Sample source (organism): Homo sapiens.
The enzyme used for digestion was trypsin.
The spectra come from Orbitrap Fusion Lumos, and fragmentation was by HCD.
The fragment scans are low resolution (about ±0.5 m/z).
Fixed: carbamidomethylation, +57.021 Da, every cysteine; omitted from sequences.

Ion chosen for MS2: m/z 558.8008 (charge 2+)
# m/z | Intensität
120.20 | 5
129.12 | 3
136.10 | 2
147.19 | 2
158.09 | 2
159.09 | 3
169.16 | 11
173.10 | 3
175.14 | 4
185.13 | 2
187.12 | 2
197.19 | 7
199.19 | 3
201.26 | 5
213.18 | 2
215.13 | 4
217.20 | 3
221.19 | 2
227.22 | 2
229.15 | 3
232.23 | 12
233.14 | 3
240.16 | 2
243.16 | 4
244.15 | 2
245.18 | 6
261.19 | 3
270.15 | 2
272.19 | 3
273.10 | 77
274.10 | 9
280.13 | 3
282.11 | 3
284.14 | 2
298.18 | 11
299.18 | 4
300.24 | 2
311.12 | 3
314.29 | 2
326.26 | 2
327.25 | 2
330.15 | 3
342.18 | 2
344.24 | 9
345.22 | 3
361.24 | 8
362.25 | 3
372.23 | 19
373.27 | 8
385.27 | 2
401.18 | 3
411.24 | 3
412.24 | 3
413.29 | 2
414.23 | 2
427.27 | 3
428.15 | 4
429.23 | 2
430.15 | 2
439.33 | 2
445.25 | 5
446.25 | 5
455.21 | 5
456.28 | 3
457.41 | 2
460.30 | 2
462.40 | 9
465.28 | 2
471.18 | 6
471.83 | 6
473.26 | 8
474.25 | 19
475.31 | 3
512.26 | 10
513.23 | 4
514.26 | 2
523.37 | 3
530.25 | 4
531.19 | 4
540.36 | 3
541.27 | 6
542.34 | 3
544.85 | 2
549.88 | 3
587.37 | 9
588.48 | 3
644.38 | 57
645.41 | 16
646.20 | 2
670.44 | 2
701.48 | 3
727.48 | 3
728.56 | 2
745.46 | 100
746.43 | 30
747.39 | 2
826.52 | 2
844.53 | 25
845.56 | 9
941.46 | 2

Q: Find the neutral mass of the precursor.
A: 1115.587 Da, where the mass equals 2 times (m/z − 1.00728).

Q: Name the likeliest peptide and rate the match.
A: [+27.9949]-FPVTGLIEGR - 85%; another sequence or form - 15%

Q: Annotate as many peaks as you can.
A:
m/z 120.20: immonium F
m/z 175.14: y1
m/z 215.13: y2-NH3
m/z 232.23: y2
m/z 245.18: a2
m/z 273.10: b2
m/z 344.24: a3
m/z 361.24: y3
m/z 362.25: y3 iso1
m/z 372.23: b3
m/z 445.25: a4
m/z 455.21: b4-H2O
m/z 462.40: y9-H2O++
m/z 473.26: b4
m/z 474.25: y4
m/z 475.31: y4 iso1
m/z 512.26: b5-H2O
m/z 513.23: b5-H2O iso1
m/z 530.25: b5
m/z 587.37: y5
m/z 588.48: y5 iso1
m/z 644.38: y6
m/z 645.41: y6 iso1
m/z 727.48: y7-H2O
m/z 745.46: y7
m/z 746.43: y7 iso1
m/z 826.52: y8-H2O
m/z 844.53: y8
m/z 845.56: y8 iso1

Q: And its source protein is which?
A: Myomesin-1 (MYOM1, P52179), residues 569 to 578.